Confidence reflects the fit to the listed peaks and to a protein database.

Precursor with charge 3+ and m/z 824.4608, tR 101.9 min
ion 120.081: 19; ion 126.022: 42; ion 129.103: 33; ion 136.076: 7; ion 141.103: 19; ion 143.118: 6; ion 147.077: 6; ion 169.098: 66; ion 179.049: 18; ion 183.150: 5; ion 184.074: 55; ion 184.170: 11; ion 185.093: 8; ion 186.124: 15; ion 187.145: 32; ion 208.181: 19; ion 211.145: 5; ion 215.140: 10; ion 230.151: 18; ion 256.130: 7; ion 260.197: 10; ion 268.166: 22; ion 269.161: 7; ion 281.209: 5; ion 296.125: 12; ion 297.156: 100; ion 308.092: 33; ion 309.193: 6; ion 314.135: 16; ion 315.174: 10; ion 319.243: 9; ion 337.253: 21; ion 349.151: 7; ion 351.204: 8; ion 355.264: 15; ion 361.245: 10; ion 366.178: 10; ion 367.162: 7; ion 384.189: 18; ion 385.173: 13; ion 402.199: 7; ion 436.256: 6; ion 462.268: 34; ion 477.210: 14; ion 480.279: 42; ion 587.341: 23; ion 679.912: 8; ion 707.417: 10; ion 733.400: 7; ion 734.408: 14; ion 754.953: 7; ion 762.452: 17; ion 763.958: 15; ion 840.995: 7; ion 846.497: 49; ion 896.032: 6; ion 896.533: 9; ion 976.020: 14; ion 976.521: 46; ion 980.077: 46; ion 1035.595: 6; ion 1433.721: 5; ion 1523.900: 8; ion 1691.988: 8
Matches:
* (+42.01)-SSPAQPAVPAPLADLKIQHTKIF (very likely)
Chemical formula: C114H183N29O32
Monoisotopic mass: 2470.3584 Da
Precursor mass error: +0.9 ppm
Intensity explained: 19%
Cleavages seen: 6 of 22
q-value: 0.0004
Organism: Mus musculus
Precursor neutral mass: 2470.361 Da
Stretches of unproven order: S1-P3, P6-A7, P9-A10, P11-F23
Peak annotations: 1523.90 -> y13 | 762.45 -> y13++ | 1691.99 -> y15 | 846.50 -> y15++ | 896.03 -> y16++ | 980.08 -> y18++ | 314.14 -> b3 | 385.17 -> b4 | 1035.60 -> y19-NH3++ | 296.13 -> b3-H2O | 367.16 -> b4-H2O | 120.08 -> imm(F) | 896.53 -> y16++ iso1

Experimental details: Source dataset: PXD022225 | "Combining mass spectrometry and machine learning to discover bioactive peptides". The sample was taken from Mus musculus. Heat-stabilized tissue extracted with 0.5% acetic acid or 6 M urea, 10 kDa MWCO filtration, C8 StageTips, no reduction/alkylation; nano-LC C18 160 min gradient on Q Exactive/QE HF, top6 HCD DDA. Which protease was used? None; the peptides were measured undigested. Fragmentation technique: HCD.